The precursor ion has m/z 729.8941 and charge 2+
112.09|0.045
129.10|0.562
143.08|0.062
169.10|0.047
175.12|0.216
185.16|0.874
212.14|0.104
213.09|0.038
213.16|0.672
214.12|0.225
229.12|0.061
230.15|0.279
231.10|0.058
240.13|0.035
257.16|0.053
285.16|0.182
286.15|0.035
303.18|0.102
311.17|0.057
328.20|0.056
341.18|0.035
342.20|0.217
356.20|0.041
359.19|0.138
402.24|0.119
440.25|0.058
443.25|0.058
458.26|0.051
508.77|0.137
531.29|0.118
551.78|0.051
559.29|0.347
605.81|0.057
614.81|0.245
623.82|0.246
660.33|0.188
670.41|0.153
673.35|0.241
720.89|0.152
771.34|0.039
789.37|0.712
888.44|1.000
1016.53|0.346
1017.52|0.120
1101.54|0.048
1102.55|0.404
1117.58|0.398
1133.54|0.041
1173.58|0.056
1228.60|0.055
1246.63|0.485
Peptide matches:
#1 IVETKVEEEVQR	99%
Modifications: none
Calculated monoisotopic mass: 1457.7726 Da
Mass error: +0.7 ppm
Protein: Pole-organizing protein popZ (popZ, A0A0H3C7Y4)
Organism: Caulobacter vibrioides
Identified fragments:
ion	m/z
y1	175.12
y2	303.18
y3	402.24
y4	531.29
y5	660.33
y6	789.37
y7	888.44
y8	1016.53
y8++	508.77
y9	1117.58
y9++	559.29
y10	1246.63
y10++	623.82
y11++	673.35
b2	213.16
b3	342.20
b4	443.25
b6	670.41
y2-NH3	286.15
y10-H2O	1228.60
y10-H2O++	614.81
a2	185.16
parent-H2O++	720.89
internal-TK-H2O	212.14
internal-ET-H2O	213.09
internal-VE	229.12
internal-TK	230.15
internal-ET	231.10
internal-ETK-H2O	341.18
internal-ETK	359.19
internal-VETK	458.26
R-NH3 immonium	112.09

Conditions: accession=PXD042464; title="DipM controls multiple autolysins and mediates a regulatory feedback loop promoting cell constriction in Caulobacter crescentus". Sample source (organism): Caulobacter vibrioides. Sample details: strain: NA1000 derivative; material: cells; extract: anti-FLAG co-immunoprecipitation after formaldehyde crosslinking. Digested with trypsin. Recorded with HCD fragmentation (instrument: Q Exactive Plus).